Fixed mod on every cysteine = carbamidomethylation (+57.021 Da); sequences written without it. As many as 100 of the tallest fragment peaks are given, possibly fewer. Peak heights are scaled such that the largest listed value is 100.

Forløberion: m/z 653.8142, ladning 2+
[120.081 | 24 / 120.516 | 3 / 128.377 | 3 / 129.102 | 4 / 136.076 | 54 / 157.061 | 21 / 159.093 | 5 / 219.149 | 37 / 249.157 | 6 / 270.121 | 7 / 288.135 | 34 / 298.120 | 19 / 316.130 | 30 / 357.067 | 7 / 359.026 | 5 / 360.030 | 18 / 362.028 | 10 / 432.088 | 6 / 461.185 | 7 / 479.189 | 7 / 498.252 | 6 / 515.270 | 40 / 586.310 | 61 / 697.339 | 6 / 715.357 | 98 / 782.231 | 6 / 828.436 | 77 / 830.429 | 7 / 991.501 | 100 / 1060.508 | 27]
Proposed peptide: EWYIEAPWGR
Confidence: confident, 99%
Elemental formula: C63H83N15O16
Bonds covered: 5 of 9
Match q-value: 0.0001
Protein match: Serine hydrolase-like protein 2 (LOC113492368, A0A7E5VBN5)
Location: 7-16
Order not fixed by the main ion series: E1-W2, P7-R10
Marked peaks: y4 at 515.270, y5 +A at 586.310, y6 +E at 715.357, y7 +I at 828.436, y8 +Y at 991.501, b2 +EW at 316.130, b3 +Y at 479.189, y4-NH3 at 498.252, y6-H2O at 697.339, b2-H2O at 298.120, b3-H2O at 461.185, a2 at 288.135, imm. Y at 136.076, imm. W at 159.093

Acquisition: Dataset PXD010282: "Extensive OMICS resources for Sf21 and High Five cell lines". Organisms in this study: Spodoptera frugiperda and Trichoplusia ni. Experimental condition: strain: High Five; material: cells; extract: tryptic peptides, high pH reversed-phase prefractionated; method: MaxQuant Andromeda peak list, HCD FTMS. The digest was prepared with trypsin. Fragments with a clear isotope pattern were recalculated as singly charged ions.